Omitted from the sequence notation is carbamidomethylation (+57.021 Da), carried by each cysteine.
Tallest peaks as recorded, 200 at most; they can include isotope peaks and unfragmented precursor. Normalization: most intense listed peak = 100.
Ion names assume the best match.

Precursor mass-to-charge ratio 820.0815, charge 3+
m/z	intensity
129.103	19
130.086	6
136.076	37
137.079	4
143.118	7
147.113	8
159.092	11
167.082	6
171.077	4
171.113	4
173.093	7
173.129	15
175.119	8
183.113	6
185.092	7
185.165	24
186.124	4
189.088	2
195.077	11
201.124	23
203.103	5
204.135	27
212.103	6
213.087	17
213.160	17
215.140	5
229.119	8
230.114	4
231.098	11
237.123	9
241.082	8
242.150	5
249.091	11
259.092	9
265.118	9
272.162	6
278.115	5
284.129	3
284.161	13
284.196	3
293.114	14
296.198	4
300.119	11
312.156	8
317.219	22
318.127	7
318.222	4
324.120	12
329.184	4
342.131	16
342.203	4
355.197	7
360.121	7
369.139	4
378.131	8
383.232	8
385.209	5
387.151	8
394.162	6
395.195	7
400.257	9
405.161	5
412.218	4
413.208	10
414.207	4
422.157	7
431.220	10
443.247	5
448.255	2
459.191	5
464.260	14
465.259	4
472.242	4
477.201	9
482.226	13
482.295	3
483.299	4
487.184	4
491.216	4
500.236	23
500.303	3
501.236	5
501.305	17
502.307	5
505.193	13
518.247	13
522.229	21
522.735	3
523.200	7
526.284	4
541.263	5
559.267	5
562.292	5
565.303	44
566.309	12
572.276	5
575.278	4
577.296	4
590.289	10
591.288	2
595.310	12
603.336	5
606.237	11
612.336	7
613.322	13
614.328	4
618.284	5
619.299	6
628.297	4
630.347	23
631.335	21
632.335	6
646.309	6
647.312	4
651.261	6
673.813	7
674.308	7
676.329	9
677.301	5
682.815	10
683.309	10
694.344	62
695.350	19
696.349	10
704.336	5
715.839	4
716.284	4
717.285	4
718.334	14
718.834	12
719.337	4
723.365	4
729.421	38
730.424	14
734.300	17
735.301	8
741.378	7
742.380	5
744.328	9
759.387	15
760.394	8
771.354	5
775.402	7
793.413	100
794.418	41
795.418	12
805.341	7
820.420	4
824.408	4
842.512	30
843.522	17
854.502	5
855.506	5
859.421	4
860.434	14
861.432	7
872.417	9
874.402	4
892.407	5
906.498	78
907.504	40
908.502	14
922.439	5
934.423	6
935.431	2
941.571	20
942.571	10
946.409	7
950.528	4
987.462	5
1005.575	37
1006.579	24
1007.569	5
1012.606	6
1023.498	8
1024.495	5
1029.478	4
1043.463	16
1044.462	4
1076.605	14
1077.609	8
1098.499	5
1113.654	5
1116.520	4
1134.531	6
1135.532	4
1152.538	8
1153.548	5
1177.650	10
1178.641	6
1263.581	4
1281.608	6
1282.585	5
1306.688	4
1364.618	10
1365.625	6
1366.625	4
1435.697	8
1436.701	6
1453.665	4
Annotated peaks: y1 +K = 147.113, y2 +G = 204.135, y3 +I = 317.219, y4 +M(ox) = 464.260, y5 +T = 565.303, y6 +E = 694.344, y7 +V = 793.413, y8 +I = 906.498, y9 +V = 1005.575, y10 +A = 1076.605, y11 +T = 1177.650, y12 +E = 1306.688, b2 +IS = 201.124, b4 +TE = 431.220, b5 +S = 518.247, b6 +I = 631.335, b7 +Q = 759.387, b8 +T = 860.434, b9 +Y = 1023.498, b10 +E = 1152.538, b13 +ETA = 1453.665, y1-H2O = 129.103, y1-NH3 = 130.086, y2-H2O = 186.124, y4-CH4SO = 400.257, y5-CH4SO = 501.305, y6-CH4SO = 630.347, y6-H2O = 676.329, y7-H2O = 775.402, y9-CH4SO = 941.571, y10-CH4SO = 1012.606, y11-CH4SO = 1113.654, b2-H2O = 183.113, b3-H2O = 284.161, b4-H2O = 413.208, b5-H2O = 500.236, b6-H2O = 613.322, b7-H2O = 741.378, b10-H2O = 1134.531, b11-H2O = 1263.581, b12-H2O = 1364.618, a2 = 173.129, a6 = 603.336, internal AV-CO = 143.118, internal ST-H2O = 171.077, internal AV = 171.113, internal TA = 173.093, internal VI-CO = 185.165, internal ST = 189.088, internal TE-CO = 203.103, internal QT-H2O = 212.103, internal TE-H2O = 213.087, internal VI = 213.160, internal VE = 229.119, internal QT = 230.114, internal TE = 231.098, internal TY-CO = 237.123, internal EE-H2O = 241.082, internal IQ = 242.150, internal TM(ox) = 249.091, internal EE = 259.092, internal TY = 265.118, internal TAV = 272.162, internal AVI = 284.196, internal YE = 293.114, internal STE-H2O = 300.119, internal STE = 318.127, internal SIQ = 329.184, internal IVE = 342.203, internal ETM(ox)-H2O = 360.121, internal ETM(ox) = 378.131, internal TYE = 394.162, internal STES = 405.161, internal YEE = 422.157, internal VETM(ox) = 477.201, internal ETM(ox)I = 491.216, Y immonium = 136.076, Y immonium iso1 = 137.079, y3 iso1 = 318.222, y4 iso1 = 465.259, b5-H2O iso1 = 501.236, y5-CH4SO iso1 = 502.307, y5 iso1 = 566.309, b6-H2O iso1 = 614.328, b6 iso1 = 632.335, y6 iso1 = 695.350, y6 iso2 = 696.349, b7-H2O iso1 = 742.380, b7 iso1 = 760.394, y7 iso1 = 794.418, y7 iso2 = 795.418, b8 iso1 = 861.432, y8 iso1 = 907.504, y8 iso2 = 908.502, y9-CH4SO iso1 = 942.571, y9 iso1 = 1006.579, b9 iso1 = 1024.495, y10 iso1 = 1077.609, b10-H2O iso1 = 1135.532, b10 iso1 = 1153.548, b12-H2O iso1 = 1365.625, b12-H2O iso2 = 1366.625
Possible sequences: {"ISTESIQTYEETAVIVETM(ox)IGK": 0.99}
Mods: oxidation on M19; Formula: C106H176N24O40S; Calculated monoisotopic mass: 2457.2196 Da; Share of listed intensity explained: 65%; Bond coverage: 19 of 21; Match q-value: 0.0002; From protein: Filensin (BFSP1, Q12934); Position in protein: 631-652; Species: Homo sapiens; Precursor neutral mass: 2457.223 Da; Order taken from the database: I1-S2, T3-E4

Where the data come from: The sample derives from Homo sapiens. Sample details: material: lens fiber cells; extract: urea-insoluble fraction. Digestion: trypsin. Instrument: Q Exactive (fragmentation by HCD).